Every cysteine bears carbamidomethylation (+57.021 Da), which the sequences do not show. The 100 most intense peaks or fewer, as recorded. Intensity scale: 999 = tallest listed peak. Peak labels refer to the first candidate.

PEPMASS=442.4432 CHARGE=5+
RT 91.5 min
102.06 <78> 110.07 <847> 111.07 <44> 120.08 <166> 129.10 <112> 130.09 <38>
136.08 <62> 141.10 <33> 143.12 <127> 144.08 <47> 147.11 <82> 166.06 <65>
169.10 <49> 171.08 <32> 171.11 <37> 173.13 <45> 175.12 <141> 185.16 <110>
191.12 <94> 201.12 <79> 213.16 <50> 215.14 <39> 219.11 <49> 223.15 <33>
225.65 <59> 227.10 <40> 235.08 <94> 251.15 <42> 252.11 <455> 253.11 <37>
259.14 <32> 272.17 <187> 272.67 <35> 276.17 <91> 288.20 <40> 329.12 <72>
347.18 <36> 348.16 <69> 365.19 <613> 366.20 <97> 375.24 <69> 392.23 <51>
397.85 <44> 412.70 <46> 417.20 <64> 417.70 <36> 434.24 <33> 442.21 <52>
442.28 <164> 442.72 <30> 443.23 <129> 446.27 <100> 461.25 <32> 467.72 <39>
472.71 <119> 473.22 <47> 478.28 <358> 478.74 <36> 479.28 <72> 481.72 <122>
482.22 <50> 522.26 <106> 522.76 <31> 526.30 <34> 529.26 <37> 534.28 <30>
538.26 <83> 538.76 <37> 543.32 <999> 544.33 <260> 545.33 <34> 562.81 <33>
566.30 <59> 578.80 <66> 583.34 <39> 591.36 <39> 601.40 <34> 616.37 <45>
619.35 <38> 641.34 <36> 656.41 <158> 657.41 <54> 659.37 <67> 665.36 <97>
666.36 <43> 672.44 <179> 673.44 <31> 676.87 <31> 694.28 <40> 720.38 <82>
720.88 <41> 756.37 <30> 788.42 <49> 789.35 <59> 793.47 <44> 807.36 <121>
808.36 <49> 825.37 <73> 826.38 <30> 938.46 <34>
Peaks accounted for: 175.12 [y1] | 276.17 [y2] | 375.24 [y3] | 446.27 [y4] | 543.32 [y5] | 272.17 [y5++] | 656.41 [y6] | 793.47 [y7] | 583.34 [y11++] | 252.11 [b2] | 365.19 [b3] | 478.28 [b4] | 591.36 [b5] | 259.14 [y2-NH3] | 526.30 [y5-NH3] | 235.08 [b2-NH3] | 347.18 [b3-H2O] | 348.16 [b3-NH3] | 461.25 [b4-NH3] | 141.10 [internal-PA-CO] | 143.12 [internal-AV-CO] | 169.10 [internal-PA] | 171.11 [internal-AV] | 173.13 [internal-VT-CO] | 201.12 [internal-VT] | 215.14 [internal-TL] | 223.15 [internal-HI-CO] | 251.15 [internal-HI] | 102.06 [Imm-E] | 110.07 [Imm-H] | 111.07 [Imm-H 13C] | 253.11 [b2 13C] | 272.67 [y5++ 13C] | 366.20 [b3 13C] | 479.28 [b4 13C] | 544.33 [y5 13C] | 545.33 [y5 13C2] | 657.41 [y6 13C]
What it could be:
1. NHILLEDAHASTLHLPAVTR	0.99
Modifications: none; Monoisotopic mass: 2207.1811 Da; Precursor mass error: -0.7 ppm; Matched intensity: 59%; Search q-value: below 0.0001; Source protein: Sialoadhesin (Siglec1, Q62230); Residues: 364-383; Species: Mus musculus; Stretches of unproven order: N1-H2, E6-H9, A10-L13

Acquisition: This one is from Mus musculus. Conditions of this sample: genotype: wild type; material: spleen; extract: integral membrane fraction (carbonate-extracted); time: adult. Peptides were produced with trypsin as the protease.